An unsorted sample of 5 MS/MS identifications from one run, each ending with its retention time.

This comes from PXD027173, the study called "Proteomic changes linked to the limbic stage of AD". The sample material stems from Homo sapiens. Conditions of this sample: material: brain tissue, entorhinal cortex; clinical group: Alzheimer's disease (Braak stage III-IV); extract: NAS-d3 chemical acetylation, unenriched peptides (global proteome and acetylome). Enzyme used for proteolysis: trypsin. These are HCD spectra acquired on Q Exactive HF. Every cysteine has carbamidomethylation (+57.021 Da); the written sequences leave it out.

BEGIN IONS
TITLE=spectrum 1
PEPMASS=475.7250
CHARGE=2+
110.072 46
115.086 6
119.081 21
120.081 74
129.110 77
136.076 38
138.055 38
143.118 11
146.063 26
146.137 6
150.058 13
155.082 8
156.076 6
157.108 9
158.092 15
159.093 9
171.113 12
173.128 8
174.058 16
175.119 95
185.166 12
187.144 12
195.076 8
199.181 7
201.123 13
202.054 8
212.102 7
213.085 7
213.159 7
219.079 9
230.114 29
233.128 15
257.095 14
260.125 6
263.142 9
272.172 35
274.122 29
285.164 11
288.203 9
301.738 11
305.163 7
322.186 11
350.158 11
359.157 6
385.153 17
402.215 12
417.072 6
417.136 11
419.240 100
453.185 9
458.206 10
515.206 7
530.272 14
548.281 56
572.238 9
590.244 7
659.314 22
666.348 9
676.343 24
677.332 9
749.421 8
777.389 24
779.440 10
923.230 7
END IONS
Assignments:
175.119	y1 +R
322.186	y2 +F
419.240	y3 +P
548.281	y4 +E
676.343	y5 +Q
777.389	y6 +T
174.058	b1 +[+42.0106]-M
157.108	y1-H2O
158.092	y1-NH3
305.163	y2-NH3
402.215	y3-NH3
530.272	y4-H2O
659.314	y5-NH3
257.095	b2-H2O
385.153	b3-H2O
146.063	a1
212.102	TQ-H2O internal
230.114	TQ internal
359.157	TQE internal
120.081	imm. F
Top hit: [+42.0106]-MTQEPFR 0.99
tR = 89.6 min

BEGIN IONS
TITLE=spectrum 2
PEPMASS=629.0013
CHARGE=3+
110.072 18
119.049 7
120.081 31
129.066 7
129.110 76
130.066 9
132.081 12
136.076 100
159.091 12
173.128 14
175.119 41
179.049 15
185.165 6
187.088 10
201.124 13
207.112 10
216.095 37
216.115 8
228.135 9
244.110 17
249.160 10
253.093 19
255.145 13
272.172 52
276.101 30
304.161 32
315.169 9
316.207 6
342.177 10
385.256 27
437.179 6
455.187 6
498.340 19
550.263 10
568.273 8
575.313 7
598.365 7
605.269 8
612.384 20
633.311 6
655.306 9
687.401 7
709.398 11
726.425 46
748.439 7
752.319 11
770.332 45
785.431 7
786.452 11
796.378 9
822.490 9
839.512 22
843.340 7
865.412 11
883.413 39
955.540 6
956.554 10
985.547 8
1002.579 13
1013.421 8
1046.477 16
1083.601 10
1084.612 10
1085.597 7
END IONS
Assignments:
175.119	y1 +R
272.172	y2 +P
385.256	y3 +I
498.340	y4 +I
612.384	y5 +N
726.425	y6 +N
839.512	y7 +L
1002.579	y8 +Y
253.093	b2 +DH
455.187	b4 +TT
568.273	b5 +L
655.306	b6 +S
770.332	b7 +D
883.413	b8 +I
1046.477	b9 +Y
255.145	y2-NH3
709.398	y6-NH3
822.490	y7-NH3
985.547	y8-NH3
437.179	b4-H2O
550.263	b5-H2O
752.319	b7-H2O
865.412	b8-H2O
173.128	LS-CO internal
201.124	LS internal
228.135	LN internal
342.177	LNN internal
110.072	imm. H
136.076	imm. Y
Top hit: DHTTLSDIYLNNIIPR 0.99
tR = 126.1 min

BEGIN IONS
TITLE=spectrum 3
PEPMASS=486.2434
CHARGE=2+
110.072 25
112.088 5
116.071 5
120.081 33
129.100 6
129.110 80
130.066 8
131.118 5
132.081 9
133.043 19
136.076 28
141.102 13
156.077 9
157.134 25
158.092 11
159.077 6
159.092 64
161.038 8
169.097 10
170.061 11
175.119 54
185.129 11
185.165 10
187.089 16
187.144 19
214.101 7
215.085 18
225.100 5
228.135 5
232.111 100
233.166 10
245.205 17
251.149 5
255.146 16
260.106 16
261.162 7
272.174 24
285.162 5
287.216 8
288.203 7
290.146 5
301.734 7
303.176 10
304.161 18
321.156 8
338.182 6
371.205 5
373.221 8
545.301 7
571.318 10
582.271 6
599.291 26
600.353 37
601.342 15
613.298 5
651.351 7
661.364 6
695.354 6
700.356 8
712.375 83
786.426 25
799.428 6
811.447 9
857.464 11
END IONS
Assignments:
175.119	y1 +R
338.182	y2 +Y
599.291	y4 +NF
712.375	y5 +L
811.447	y6 +V
260.106	b2 +CV
158.092	y1-NH3
321.156	y2-NH3
582.271	y4-NH3
695.354	y5-NH3
133.043	a1
232.111	a2
112.088	imm. R-NH3
120.081	imm. F
136.076	imm. Y
Top hit: CVLNFYR 0.99
tR = 84.1 min

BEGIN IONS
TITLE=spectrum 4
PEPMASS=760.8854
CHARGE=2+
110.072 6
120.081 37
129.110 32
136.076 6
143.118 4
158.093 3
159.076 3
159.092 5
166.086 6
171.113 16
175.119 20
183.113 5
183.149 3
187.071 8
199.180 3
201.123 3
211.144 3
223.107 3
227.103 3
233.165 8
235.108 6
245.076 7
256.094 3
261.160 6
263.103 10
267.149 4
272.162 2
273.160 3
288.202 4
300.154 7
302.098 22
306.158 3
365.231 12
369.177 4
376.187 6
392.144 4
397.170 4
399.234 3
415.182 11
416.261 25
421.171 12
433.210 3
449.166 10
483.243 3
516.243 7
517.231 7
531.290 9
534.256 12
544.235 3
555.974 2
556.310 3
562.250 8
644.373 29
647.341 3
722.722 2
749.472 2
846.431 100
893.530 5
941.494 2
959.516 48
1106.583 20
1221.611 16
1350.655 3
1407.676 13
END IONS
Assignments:
175.119	y1 +R
288.202	y2 +L
416.261	y3 +Q
531.290	y4 +D
644.373	y5 +L
846.431	y7 +SD
959.516	y8 +I
1106.583	y9 +F
1221.611	y10 +D
1350.655	y11 +E
1407.676	y12 +G
171.113	b2 +IG
300.154	b3 +E
415.182	b4 +D
562.250	b5 +F
158.093	y1-NH3
399.234	y3-NH3
397.170	b4-H2O
544.235	b5-H2O
143.118	a2
272.162	a3
534.256	a5
159.076	GE-CO internal
183.113	IS-H2O internal
187.071	GE internal
201.123	IS internal
233.165	FI-CO internal
235.108	DF-CO internal
245.076	ED internal
261.160	FI internal
263.103	DF internal
302.098	GED internal
376.187	DFI internal
392.144	EDF internal
449.166	GEDF internal
120.081	imm. F
Top hit: IGEDFISDLDQLR 0.99
tR = 131.3 min

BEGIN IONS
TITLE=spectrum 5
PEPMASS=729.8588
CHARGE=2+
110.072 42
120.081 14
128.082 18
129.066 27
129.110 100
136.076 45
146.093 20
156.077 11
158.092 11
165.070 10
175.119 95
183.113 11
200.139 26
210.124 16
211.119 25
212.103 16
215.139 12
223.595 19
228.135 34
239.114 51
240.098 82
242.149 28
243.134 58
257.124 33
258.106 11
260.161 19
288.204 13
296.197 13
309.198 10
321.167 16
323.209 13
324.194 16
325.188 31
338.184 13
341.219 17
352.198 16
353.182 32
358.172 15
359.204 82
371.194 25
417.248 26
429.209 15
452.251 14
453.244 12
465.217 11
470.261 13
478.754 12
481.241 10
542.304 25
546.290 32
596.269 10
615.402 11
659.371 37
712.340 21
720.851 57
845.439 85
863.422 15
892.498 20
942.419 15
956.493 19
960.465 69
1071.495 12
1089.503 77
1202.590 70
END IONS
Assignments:
175.119	y1 +R
417.248	y3 +IE
546.290	y4 +E
659.371	y5 +I
845.439	y7 +GE
960.465	y8 +D
1089.503	y9 +E
1202.590	y10 +I
257.124	b2 +QQ
158.092	y1-NH3
1071.495	y9-H2O
239.114	b2-H2O
240.098	b2-NH3
352.198	b3-H2O
353.182	b3-NH3
481.241	b4-H2O
596.269	b5-H2O
720.851	prec-H2O++
215.139	IE-CO internal
242.149	QI internal
243.134	IE internal
371.194	QIE internal
Top hit: QQIEDGEIEIER 0.99
tR = 76.0 min